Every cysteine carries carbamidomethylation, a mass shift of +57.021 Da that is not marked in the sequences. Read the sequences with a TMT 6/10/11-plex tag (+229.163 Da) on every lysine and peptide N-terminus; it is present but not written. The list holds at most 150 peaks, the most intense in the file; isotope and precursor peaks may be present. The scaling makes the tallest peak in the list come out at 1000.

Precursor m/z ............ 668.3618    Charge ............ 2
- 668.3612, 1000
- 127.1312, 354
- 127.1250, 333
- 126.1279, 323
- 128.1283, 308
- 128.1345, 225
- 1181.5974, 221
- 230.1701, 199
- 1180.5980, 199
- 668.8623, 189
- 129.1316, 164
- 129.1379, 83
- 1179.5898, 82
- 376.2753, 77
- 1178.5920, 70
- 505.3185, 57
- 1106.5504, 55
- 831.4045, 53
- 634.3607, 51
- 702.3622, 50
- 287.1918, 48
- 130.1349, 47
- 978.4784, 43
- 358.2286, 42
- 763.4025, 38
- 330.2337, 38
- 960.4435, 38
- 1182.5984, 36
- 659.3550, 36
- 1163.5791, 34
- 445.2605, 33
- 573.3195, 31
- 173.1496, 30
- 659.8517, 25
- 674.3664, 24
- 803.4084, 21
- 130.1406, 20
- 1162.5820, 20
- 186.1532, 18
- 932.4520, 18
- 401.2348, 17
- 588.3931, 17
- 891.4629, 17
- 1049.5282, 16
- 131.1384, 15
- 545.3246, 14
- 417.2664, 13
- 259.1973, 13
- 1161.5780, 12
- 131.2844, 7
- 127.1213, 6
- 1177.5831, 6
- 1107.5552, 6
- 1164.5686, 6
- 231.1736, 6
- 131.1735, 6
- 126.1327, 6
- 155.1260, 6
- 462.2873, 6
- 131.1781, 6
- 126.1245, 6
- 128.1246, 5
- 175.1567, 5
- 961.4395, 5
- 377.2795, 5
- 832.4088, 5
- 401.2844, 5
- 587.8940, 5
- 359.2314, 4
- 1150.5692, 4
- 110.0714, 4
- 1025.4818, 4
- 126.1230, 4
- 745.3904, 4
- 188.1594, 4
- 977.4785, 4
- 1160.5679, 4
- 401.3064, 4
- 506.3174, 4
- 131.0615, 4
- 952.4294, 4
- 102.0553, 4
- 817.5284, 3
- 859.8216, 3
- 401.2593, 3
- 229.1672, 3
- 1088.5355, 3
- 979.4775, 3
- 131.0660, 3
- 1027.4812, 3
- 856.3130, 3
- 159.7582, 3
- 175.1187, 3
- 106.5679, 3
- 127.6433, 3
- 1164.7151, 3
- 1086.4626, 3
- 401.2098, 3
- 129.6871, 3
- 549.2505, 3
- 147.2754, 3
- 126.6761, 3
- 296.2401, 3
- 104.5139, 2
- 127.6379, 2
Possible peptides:
  GASQEEEK, secure, 99%
Mods: only the fixed ones
Monoisotopic mass: 1334.7084 Da
Error: +0.5 ppm
Explained intensity: 80%
Cleavages seen: 7 of 7
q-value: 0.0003
Species: Rattus norvegicus
Neutral mass: 1334.709 Da
Stretches of unproven order: none
Ion assignments: 668.3612 parent 2+, 127.1312 reporter, 127.1250 reporter, 126.1279 reporter, 128.1283 reporter, 128.1345 reporter, 230.1701 tag ion, 668.8623 parent 2+ 13C, 129.1316 reporter, 129.1379 reporter, 376.2753 y1, 505.3185 y2, 831.4045 b6, 634.3607 y3, 702.3622 b5, 287.1918 b1, 130.1349 reporter, 358.2286 b2, 763.4025 y4, 330.2337 a2, 960.4435 b7, 659.3550 parent-H2O 2+, 445.2605 b3, 573.3195 b4, 659.8517 parent-H2O 2+ 13C, 674.3664 a5, 803.4084 a6, 130.1406 reporter, 932.4520 a7, 891.4629 y5, 1049.5282 y7, 131.1384 reporter, 545.3246 a4, 417.2664 a3, 259.1973 a1, 127.1213 reporter, 231.1736 tag ion 13C, 126.1327 reporter, 126.1245 reporter, 128.1246 reporter, 961.4395 b7 13C, 377.2795 y1 13C, 832.4088 b6 13C, 359.2314 b2 13C, 126.1230 reporter, 745.3904 y4-H2O, 506.3174 y2 13C, 102.0553 E immonium

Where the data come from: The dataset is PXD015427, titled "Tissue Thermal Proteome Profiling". The sample analysed here came from Rattus norvegicus. Peptides were produced with trypsin as the protease. Measured on Q Exactive (HCD).